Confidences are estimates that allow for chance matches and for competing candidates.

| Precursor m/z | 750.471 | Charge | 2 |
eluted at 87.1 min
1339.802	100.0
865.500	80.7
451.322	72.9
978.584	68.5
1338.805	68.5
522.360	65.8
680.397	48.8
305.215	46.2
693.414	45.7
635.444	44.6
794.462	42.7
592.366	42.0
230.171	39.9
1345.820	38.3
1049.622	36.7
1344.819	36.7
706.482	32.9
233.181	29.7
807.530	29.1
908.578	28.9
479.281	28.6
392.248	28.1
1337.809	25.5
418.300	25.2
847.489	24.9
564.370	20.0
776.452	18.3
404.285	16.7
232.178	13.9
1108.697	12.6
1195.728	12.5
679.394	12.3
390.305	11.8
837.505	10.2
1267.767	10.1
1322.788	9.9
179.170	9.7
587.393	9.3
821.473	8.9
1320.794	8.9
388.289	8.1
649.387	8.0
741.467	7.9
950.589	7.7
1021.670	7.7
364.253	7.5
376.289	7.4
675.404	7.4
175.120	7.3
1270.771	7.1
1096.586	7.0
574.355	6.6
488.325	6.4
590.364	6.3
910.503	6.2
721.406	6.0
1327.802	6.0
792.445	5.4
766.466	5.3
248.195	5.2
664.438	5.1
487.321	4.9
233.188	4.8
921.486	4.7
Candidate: [+304.2071]-SSLTTALAK[+304.2071]
Estimated confidence: 99%
Molecular formula: C54[13C]14H120N12[15N]4O20
Theoretical neutral mass: 1498.9216 Da
Explained intensity: 56%
Backbone bonds with an ion: 8 of 8
Observed mass: 1498.927 Da
Peak identities: 305.215 -> cleaved tag, 364.253 -> a(1), 392.248 -> b(1), 451.322 -> y(1), 479.281 -> b(2), 522.360 -> y(2), 564.370 -> a(3), 574.355 -> b(3)-18, 592.366 -> b(3), 635.444 -> y(3), 675.404 -> b(4)-18, 693.414 -> b(4), 706.482 -> y(4), 741.467 -> parent-18^2, 766.466 -> a(5), 776.452 -> b(5)-18, 794.462 -> b(5), 807.530 -> y(5), 837.505 -> a(6), 847.489 -> b(6)-18, 865.500 -> b(6), 908.578 -> y(6), 950.589 -> a(7), 978.584 -> b(7), 1021.670 -> y(7), 1049.622 -> b(8), 1108.697 -> y(8)

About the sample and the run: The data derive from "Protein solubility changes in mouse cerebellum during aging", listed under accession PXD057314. This sample is of Mus musculus origin. Conditions of this sample: run type: fraction series; material: cerebellum; fraction: 20. The digest was prepared with trypsin. Precursors were fragmented using HCD; instrument: Orbitrap Exploris 480.